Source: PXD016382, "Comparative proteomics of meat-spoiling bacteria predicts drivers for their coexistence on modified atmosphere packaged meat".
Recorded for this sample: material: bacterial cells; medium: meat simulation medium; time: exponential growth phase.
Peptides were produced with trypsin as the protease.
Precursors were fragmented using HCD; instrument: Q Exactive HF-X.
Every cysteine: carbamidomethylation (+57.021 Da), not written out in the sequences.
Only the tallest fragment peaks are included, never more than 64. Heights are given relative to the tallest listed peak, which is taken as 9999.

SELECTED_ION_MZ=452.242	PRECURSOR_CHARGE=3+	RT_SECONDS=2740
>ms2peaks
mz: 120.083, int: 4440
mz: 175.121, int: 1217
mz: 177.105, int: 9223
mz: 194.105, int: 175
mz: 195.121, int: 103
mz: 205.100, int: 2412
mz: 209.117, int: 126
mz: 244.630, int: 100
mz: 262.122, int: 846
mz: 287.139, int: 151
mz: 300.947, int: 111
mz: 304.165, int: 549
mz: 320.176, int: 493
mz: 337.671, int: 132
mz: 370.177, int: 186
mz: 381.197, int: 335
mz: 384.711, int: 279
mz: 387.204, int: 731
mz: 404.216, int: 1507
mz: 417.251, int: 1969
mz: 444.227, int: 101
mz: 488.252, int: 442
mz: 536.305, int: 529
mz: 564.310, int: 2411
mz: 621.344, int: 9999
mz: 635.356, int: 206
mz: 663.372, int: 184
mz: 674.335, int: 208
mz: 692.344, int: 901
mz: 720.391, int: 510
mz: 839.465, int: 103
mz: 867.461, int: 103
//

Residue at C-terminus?
Arginine, i.e. R.

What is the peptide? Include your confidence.
#1 RYPFVGFTPDR | high

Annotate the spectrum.
120.083: immonium F | 175.121: y1 | 194.105: y3 2+ | 209.117: b3 2+ | 244.630: y4 2+ | 320.176: b2 | 337.671: y6-H2O 2+ | 370.177: y3-NH3 | 387.204: y3 | 488.252: y4 | 663.372: b5 | 674.335: y6-H2O | 692.344: y6 | 720.391: b6 | 839.465: a7 | 867.461: b7

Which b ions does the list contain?
b2, b3, b5, b6 and b7.

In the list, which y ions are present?
y1, y3, y4 and y6.